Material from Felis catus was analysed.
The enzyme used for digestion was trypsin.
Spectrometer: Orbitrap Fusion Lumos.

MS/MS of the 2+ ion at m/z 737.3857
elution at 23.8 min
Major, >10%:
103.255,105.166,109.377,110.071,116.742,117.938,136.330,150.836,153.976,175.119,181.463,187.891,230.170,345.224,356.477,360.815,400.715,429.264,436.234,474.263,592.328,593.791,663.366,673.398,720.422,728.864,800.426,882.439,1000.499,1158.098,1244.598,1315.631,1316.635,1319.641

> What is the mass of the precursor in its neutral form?
Applying (m/z − 1.00728) × 2 yields 1472.757 Da.

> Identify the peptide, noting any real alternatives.
[+229.1629]-GAAYAHAEEGIR
Probability correct: 99%

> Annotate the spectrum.
110.071 immonium H | 175.119 y(1)+ | 230.170 intact tag | 345.224 y(3)+ | 400.715 b(6)++ | 429.264 b(3)+ | 436.234 b(7)++ | 474.263 y(4)+ | 592.328 b(4)+ | 593.791 b(10)++ | 663.366 b(5)+ | 728.864 precursor-NH3++ | 800.426 b(6)+ | 882.439 y(8)+ | 1000.499 b(8)+

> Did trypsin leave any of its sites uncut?
No, none.